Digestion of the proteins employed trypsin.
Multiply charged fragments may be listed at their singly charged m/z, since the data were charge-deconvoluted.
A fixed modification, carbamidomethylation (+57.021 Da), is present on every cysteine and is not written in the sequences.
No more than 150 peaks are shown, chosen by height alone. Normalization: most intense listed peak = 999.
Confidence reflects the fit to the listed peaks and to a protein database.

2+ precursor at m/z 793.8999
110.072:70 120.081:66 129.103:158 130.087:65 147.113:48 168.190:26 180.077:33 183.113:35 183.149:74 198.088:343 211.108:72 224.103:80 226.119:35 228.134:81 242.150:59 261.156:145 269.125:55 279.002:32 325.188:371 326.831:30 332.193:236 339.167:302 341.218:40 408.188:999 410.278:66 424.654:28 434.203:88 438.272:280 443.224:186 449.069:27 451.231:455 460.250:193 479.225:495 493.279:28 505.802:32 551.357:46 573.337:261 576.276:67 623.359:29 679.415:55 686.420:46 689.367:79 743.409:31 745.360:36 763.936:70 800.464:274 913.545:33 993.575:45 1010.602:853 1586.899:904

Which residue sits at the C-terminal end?
Lysine, written K.

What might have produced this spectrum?
(-17.03)-QVQS(+79.97)APINILQANK (99%)

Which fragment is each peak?
147.113 (y1), 261.156 (y2), 332.193 (y3), 460.250 (y4), 573.337 (y5), 686.420 (y6), 800.464 (y7), 913.545 (y8), 1010.602 (y9), 505.802 (y9 2+), 211.108 (b2), 339.167 (b3), 129.103 (y1-H2O), 130.087 (y1-NH3), 443.224 (y4-NH3), 993.575 (y9-NH3), 408.188 (b4-H3PO4), 479.225 (b5-H3PO4), 576.276 (b6-H3PO4), 689.367 (b7-H3PO4), 183.113 (a2), 228.134 (internal VQ), 242.150 (internal LQ), 325.188 (internal PIN), 341.218 (internal INI), 438.272 (internal PINI), 551.357 (internal PINIL), 679.415 (internal PINILQ)

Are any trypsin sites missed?
None were missed.

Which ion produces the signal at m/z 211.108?
The peak at m/z 211.108 is assigned to b2, which represents the first 2 residues (QV), charge 1+.